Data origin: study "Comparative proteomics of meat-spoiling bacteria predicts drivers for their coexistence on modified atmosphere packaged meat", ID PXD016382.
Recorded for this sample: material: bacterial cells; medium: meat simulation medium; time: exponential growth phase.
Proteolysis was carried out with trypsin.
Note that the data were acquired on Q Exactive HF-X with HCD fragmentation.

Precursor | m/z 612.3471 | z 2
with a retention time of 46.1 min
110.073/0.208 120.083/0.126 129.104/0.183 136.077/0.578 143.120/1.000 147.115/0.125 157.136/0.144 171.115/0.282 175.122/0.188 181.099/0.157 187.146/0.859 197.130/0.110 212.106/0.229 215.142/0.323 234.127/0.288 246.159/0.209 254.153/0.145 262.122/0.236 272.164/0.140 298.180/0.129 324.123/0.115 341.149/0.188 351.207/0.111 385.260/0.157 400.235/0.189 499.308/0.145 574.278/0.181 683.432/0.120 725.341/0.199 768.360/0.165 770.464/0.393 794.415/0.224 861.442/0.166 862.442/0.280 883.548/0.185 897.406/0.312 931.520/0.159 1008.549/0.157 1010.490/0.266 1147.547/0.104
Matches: {"NPEISAVIPGAR": "98%"}
Calculated mass: 1222.6670 Da | Error: +10.3 ppm | Backbone bonds with an ion: 7 of 11 | Residues whose order the peaks leave open: N1-P2, A6-I8, P9-G10
Peak identities: 175.12 -> y(1) | 246.16 -> y(2) | 400.24 -> y(4) | 683.43 -> y(7) | 770.46 -> y(8) | 883.55 -> y(9) | 212.11 -> b(2) | 341.15 -> b(3) | 324.12 -> b(3)-NH3
Likely co-fragmented peptide: GITINTSHIEYETEAR (3+, m/z 611.98): 171.12 -> b(2) | 272.16 -> b(3) | 768.36 -> y(6) | 897.41 -> y(7) | 1010.49 -> y(8) | 1147.55 -> y(9)